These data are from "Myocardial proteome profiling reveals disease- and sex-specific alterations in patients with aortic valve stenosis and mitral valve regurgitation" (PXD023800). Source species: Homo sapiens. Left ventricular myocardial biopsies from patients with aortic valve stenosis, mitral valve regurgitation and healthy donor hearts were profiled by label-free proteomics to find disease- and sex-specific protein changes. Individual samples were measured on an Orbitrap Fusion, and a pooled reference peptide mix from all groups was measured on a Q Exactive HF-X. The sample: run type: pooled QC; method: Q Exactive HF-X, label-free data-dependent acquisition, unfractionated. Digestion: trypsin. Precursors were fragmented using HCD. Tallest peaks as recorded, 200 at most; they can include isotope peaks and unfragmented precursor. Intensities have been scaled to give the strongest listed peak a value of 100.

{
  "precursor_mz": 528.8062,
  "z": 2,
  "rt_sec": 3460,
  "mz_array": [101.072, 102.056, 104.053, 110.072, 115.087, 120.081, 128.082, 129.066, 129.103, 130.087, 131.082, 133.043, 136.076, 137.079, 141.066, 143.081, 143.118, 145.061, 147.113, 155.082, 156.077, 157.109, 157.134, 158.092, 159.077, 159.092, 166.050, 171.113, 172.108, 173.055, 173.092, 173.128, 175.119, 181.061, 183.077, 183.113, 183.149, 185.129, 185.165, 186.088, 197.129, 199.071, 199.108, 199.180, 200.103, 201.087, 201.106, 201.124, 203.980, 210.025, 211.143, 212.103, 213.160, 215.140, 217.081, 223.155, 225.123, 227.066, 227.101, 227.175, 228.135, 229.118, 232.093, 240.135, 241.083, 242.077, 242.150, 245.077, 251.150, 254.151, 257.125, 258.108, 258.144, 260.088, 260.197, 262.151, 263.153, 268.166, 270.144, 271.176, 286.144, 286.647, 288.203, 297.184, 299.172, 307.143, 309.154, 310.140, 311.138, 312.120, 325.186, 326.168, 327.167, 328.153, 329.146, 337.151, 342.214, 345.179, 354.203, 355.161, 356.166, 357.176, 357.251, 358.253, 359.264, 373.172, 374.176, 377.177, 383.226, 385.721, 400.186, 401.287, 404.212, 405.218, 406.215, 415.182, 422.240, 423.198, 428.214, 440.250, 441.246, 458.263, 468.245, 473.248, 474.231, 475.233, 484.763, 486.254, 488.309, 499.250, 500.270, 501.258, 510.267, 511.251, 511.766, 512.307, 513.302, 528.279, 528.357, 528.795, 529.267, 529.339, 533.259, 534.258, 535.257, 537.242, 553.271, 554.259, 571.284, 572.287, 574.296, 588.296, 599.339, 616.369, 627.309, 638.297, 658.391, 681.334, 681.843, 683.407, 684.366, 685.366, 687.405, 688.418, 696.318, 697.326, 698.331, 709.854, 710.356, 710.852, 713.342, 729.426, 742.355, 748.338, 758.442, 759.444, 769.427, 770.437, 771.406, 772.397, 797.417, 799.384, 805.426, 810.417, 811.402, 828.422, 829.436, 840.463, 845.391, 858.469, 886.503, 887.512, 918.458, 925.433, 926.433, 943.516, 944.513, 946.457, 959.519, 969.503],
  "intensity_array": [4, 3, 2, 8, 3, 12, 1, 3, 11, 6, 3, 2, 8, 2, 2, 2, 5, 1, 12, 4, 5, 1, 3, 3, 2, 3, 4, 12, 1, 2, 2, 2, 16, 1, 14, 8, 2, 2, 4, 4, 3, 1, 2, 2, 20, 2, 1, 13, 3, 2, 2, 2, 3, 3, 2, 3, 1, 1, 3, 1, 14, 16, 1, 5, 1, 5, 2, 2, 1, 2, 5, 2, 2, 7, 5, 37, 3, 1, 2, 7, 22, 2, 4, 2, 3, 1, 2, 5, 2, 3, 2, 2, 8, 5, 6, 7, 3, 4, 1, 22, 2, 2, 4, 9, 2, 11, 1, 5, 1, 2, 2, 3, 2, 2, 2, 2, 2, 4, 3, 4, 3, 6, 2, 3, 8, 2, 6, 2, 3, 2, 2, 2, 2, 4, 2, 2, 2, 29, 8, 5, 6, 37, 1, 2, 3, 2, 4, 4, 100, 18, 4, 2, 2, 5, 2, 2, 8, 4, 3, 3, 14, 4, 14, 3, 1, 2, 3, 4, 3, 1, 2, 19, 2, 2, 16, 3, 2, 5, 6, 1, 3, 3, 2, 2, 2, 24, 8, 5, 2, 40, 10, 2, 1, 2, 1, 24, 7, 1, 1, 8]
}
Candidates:
1) LGGAAAQEVIK | very strong, 99%
PTMs: none | Chemical formula: C46H81N13O15 | Calculated mass: 1055.5975 Da | Precursor error: +0.3 ppm | Explained intensity: 16% | Bonds covered: 10 of 10 | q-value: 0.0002 | Protein: NEDD8-activating enzyme E1 regulatory subunit (NAE1, Q13564) | Position in protein: 497-507 | Neutral mass: 1055.598 Da | Specificity: one end was not made by the enzyme
Peak assignments: 101.072 -> immonium Q, 102.056 -> immonium E, 129.103 -> y1-H2O, 130.087 -> y1-NH3, 143.118 -> a2, 147.113 -> y1, 171.113 -> b2, 228.135 -> b3, 260.197 -> y2, 271.176 -> a4, 299.172 -> b4, 359.264 -> y3, 441.246 -> b6, 488.309 -> y4, 599.339 -> y5-NH3, 616.369 -> y5, 687.405 -> y6, 758.442 -> y7, 759.444 -> y7+i, 797.417 -> b9, 886.503 -> y9, 887.512 -> y9+i, 943.516 -> y10, 944.513 -> y10+i